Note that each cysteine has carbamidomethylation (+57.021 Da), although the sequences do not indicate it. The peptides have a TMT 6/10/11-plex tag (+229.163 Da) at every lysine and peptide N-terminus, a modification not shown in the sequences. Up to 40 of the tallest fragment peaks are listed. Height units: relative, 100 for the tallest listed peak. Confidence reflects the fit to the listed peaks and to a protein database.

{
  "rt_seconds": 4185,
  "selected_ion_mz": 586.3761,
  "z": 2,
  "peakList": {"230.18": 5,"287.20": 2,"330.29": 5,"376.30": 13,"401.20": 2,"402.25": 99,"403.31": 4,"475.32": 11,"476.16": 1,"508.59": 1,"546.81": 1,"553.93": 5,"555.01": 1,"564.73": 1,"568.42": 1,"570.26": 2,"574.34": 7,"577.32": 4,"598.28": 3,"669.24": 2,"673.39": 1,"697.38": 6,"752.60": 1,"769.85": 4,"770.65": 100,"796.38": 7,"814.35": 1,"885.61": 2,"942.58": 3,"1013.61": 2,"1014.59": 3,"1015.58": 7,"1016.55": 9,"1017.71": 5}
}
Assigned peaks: y1 +K at 376.30; y2 +V at 475.32; y3 +V at 574.34; y5 +PV at 770.65; b1 +G at 287.20; b2 +D at 402.25; b4 +PV at 598.28; b5 +V at 697.38; b6 +V at 796.38; a4 at 570.26; p-H2O++ at 577.32; b2 iso1 at 403.31; y2 iso1 at 476.16
Sequence: GDPVVVK
Confidence: 99%
Alternatives: none in contention
Modified residues: only the fixed ones | Error: -0.1 ppm | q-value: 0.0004 | Species: Paratrimastix pyriformis | Observed mass: 1170.738 Da | Order taken from the database: P3-V4

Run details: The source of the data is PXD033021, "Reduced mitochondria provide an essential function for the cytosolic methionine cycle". Taxon: Paratrimastix pyriformis. The sample: material: cells; tmt channels: differential centrifugation subcellular fractions (LOPIT). Enzyme used for proteolysis: trypsin. The peptide ions were fragmented by CID; the mass spectrometer was Orbitrap Fusion. Low-resolution MS/MS; allow 0.5 m/z on fragment masses.